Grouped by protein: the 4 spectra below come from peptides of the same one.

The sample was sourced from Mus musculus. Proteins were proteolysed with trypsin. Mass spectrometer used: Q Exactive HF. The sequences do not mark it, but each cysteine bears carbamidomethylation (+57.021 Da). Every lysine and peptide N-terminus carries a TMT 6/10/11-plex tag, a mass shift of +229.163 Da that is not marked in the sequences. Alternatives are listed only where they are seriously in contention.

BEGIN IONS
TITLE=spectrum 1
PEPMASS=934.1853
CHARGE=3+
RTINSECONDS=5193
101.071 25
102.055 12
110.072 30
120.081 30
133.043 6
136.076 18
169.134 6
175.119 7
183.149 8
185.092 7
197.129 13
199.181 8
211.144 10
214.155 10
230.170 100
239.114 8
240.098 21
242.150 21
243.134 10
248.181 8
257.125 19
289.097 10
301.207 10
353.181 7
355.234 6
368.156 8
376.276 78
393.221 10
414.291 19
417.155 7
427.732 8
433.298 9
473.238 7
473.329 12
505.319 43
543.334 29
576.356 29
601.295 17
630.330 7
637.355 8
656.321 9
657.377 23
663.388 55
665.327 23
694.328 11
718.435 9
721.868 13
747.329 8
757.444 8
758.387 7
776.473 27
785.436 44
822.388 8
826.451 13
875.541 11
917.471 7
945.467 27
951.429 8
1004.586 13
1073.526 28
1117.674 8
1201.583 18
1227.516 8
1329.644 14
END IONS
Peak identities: immonium Q 101.071, immonium E 102.055, immonium C(cam) 133.043, QI-CO internal 214.155, intact tag 230.170, QI internal 242.150, LE internal 243.134, QQ internal 257.125, QC internal 289.097, b1 301.207, IQL internal 355.234, y1 376.276, b2 414.291, QCQ internal 417.155, y2 505.319, b3 543.334, y3 576.356, b4 657.377, y4 663.388, a5 757.444, y5 776.473, b5 785.436, y6 875.541, a6 917.471, b6 945.467, y7 1004.586, b7 1073.526, y8 1117.674, b8 1201.583, b9 1329.644
Putative peptide: ALENQCQQQIQLIEVLSAEK - 99%

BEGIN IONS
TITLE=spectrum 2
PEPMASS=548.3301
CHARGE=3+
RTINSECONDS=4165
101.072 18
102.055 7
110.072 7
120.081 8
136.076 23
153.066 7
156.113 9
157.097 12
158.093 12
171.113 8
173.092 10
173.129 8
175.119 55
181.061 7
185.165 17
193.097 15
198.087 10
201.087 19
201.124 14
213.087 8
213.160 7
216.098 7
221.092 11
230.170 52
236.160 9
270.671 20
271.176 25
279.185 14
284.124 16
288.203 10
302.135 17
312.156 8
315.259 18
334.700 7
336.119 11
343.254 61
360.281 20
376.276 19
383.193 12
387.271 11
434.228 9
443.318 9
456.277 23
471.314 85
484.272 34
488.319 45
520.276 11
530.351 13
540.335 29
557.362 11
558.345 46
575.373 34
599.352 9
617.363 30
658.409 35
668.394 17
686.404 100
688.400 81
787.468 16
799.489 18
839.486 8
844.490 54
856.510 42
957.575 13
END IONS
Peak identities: immonium Q 101.072, immonium E 102.055, GV internal 157.097, y1-NH3 158.093, LG internal 171.113, AE-CO internal 173.092, TV-CO internal 173.129, y1 175.119, VL-CO internal 185.165, QS-H2O internal 198.087, AE internal 201.087, TV internal 201.124, VL internal 213.160, QS internal 216.098, intact tag 230.170, y2-NH3 271.176, AET-H2O internal 284.124, y2 288.203, AET internal 302.135, a1 315.259, b1 343.254, y3 387.271, a2 443.318, b2 471.314, y4 488.319, a3 530.351, b3-H2O 540.335, b3 558.345, y5-H2O 599.352, y5 617.363, a4 658.409, b4-H2O 668.394, b4 686.404, y6 688.400, y7 787.468, b5 799.489, b6-NH3 839.486, y8 844.490, b6 856.510, y9 957.575
Putative peptide: LQSQLGVAETVLR - 99%

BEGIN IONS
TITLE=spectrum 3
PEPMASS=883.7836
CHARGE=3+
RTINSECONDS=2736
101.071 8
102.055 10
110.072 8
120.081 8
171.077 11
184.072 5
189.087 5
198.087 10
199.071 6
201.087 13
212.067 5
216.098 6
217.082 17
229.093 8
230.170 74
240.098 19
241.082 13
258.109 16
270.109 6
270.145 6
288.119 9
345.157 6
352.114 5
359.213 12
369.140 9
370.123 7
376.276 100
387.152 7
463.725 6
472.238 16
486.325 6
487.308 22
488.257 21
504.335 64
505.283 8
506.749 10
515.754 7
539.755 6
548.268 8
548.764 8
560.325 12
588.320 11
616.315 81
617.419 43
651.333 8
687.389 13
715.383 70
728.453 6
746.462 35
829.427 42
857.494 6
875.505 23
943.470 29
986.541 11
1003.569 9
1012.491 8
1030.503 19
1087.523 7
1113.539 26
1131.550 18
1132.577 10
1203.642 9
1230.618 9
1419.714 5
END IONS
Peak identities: immonium Q 101.071, immonium E 102.055, ST-H2O internal 171.077, ST internal 189.087, SE-H2O internal 199.071, EA internal 201.087, SE internal 217.082, NN internal 229.093, intact tag 230.170, EQ-H2O internal 240.098, EQ internal 258.109, SEA-H2O internal 270.109, SEA internal 288.119, b1 359.213, EQE-H2O internal 369.140, y1 376.276, EQE internal 387.152, y2-H2O 486.325, y2-NH3 487.308, b2 488.257, y2 504.335, a3 588.320, b3 616.315, y3 617.419, a4 687.389, b4 715.383, y4-H2O 728.453, y4 746.462, b5 829.427, y5-H2O 857.494, y5 875.505, b6 943.470, y6-NH3 986.541, y6 1003.569, b7-H2O 1012.491, b7 1030.503, b8-H2O 1113.539, b8 1131.550, y8 1203.642, b9 1230.618, y10 1419.714
Putative peptide: EEQVNNSTVSEAEQEELQK - 99%

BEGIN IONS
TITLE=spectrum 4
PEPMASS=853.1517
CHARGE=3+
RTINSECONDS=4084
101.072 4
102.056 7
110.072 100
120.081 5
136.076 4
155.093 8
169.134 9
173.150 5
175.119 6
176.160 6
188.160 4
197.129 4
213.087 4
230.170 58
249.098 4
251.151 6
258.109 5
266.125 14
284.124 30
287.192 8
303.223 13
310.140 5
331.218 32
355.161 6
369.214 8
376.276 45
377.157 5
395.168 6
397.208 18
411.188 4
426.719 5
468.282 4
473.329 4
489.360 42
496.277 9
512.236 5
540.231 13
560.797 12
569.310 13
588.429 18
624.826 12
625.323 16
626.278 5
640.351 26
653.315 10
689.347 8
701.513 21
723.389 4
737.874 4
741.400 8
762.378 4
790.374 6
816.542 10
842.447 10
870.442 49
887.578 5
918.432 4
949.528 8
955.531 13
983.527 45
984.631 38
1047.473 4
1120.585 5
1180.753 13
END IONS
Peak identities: immonium Q 101.072, immonium E 102.056, immonium H 110.072, PV-CO internal 169.134, PV internal 197.129, PD internal 213.087, intact tag 230.170, LH internal 251.151, QE internal 258.109, HQ internal 266.125, PAD internal 284.124, a1 303.223, PPD internal 310.140, b1 331.218, QEP internal 355.161, y1 376.276, HQE-H2O internal 377.157, HQE internal 395.168, PADL internal 397.208, PPDT internal 411.188, y2 489.360, PADLV internal 496.277, PPDTE internal 540.231, b8²⁺ 560.797, y3 588.429, b9²⁺ 624.826, b9²⁺+i 625.323, b4 640.351, PPDTEL internal 653.315, b10²⁺ 689.347, y4 701.513, b5-H2O 723.389, b11²⁺ 737.874, b5 741.400, y5 816.542, a6 842.447, b6 870.442, y6 887.578, a7 955.531, b7 983.527, y7 984.631, b8 1120.585, y9 1180.753
Putative peptide: TPPDTELHQEPVPADLVLK - 99%

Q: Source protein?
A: FYVE and coiled-coil domain-containing protein 1 (Fyco1, Q8VDC1).

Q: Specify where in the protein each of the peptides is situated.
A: TPPDTELHQEPVPADLVLK (372-390), EEQVNNSTVSEAEQEELQK (569-587), ALENQCQQQIQLIEVLSAEK (696-715), LQSQLGVAETVLR (768-780).

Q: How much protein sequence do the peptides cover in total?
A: 5%, that is 71 of 1437 residues.